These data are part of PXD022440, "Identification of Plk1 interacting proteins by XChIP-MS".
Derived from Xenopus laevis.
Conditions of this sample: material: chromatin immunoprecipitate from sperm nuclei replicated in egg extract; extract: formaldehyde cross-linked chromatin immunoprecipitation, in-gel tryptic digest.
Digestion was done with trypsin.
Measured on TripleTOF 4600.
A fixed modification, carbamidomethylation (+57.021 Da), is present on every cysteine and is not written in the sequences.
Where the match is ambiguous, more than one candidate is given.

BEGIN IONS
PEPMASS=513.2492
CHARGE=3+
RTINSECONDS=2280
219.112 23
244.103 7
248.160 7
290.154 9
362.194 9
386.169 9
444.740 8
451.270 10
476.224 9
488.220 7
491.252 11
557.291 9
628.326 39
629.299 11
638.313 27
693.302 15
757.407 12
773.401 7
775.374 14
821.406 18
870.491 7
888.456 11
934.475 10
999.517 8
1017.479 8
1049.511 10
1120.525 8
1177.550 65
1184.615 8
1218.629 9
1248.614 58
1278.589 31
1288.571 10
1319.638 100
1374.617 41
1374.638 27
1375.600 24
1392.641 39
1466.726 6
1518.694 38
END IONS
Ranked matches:
#1 AFAAGADIKEM(+15.99)QNR: fairly confident, 90%
Modified residues: oxidation on M11 | Monoisotopic mass: 1536.7355 Da | Mass error: -6.3 ppm | Explained intensity: 44% | Bond coverage: 9 of 13 | Order not shown by the fragments: E10-R14
Matched peaks: 219.112 is b2 | 290.154 is b3 | 629.299 is y5-CH4SO | 693.302 is y5 | 821.406 is y6 | 934.475 is y7 | 1049.511 is y8 | 1120.525 is y9 | 1177.550 is y10 | 1184.615 is y11-CH4SO | 1248.614 is y11 | 1319.638 is y12 | 1466.726 is y13